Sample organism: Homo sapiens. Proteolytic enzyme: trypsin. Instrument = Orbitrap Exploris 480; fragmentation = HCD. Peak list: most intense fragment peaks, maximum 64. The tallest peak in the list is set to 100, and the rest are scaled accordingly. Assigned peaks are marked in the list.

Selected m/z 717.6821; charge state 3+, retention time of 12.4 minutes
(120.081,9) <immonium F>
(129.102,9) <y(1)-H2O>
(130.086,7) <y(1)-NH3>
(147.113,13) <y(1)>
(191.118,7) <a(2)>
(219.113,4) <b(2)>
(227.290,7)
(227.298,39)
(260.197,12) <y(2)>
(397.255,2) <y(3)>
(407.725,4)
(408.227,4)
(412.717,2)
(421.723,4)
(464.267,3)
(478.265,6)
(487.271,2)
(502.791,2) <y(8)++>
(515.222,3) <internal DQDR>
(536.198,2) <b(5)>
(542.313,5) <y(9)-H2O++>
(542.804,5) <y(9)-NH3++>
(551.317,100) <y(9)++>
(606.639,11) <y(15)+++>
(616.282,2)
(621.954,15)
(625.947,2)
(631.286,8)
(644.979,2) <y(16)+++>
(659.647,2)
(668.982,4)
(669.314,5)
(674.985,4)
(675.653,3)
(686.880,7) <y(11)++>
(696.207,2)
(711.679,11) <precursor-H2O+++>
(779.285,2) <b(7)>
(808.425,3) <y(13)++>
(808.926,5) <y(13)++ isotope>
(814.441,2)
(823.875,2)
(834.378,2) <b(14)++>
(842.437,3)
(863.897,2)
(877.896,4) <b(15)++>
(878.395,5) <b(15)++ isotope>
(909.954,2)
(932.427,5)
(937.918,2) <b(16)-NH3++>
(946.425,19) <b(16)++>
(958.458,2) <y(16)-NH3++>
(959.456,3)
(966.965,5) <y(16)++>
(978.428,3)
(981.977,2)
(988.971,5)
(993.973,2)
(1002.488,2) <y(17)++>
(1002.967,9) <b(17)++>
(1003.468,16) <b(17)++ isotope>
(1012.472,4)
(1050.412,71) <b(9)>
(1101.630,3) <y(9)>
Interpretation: FADSDQDRDPHRLNSHLK - high
Modifications: none | Theoretical neutral mass: 2150.0253 Da | Explained intensity: 70% | Bond coverage: 11 of 17 | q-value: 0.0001 | Protein's organism: Homo sapiens | Neutral mass: 2150.024 Da | Residues the ladder does not order: S4-D5, Q6-D7, R8-D9, H11-N14